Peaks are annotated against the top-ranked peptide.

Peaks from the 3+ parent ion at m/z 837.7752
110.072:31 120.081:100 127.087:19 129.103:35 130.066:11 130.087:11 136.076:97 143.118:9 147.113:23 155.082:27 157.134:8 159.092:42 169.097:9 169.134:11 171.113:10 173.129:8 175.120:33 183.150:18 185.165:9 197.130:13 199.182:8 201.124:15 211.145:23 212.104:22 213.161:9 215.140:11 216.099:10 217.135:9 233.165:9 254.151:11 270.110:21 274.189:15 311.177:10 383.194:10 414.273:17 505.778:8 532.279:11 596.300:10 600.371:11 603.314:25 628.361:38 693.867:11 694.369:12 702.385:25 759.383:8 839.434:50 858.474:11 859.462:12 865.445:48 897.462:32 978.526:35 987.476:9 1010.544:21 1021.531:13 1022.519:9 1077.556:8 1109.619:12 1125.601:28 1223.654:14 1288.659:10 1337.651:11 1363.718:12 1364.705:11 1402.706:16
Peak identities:
- F immonium, 120.081
- internal-PG-CO, 127.087
- Y immonium, 136.076
- internal-VA-CO, 143.118
- internal-PG, 155.082
- internal-VP-CO, 169.134
- internal-VA, 171.113
- y1, 175.120
- internal-LV-CO, 185.165
- internal-VP, 197.130
- internal-LV, 213.161
- internal-PGV, 254.151
- internal-PGD, 270.110
- y2, 274.189
- internal-PGDL, 383.194
- b10^2, 505.778
- y4, 532.279
- y5, 603.314
- b6, 628.361
- b13^2, 693.867
- b13^2 M+1, 694.369
- y6, 702.385
- y7, 865.445
- b9, 897.462
- y8, 978.526
- b10, 1010.544
- b11, 1109.619
- y9, 1125.601
- b12, 1223.654
- y10, 1288.659
- y11, 1402.706
Suggested sequence: ARFPGVPGDLVNYFLYVAEEVR [very high]
PTMs: none; Elemental formula: C118H175N29O32; Precursor error: +3.2 ppm; Share of listed intensity explained: 59%; Bonds covered: 13 of 21; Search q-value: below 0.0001; Observed mass: 2510.304 Da; Order not shown by the fragments: A1-V6, P7-D9

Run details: The proteins had been digested by trypsin. Method used for fragmentation: HCD.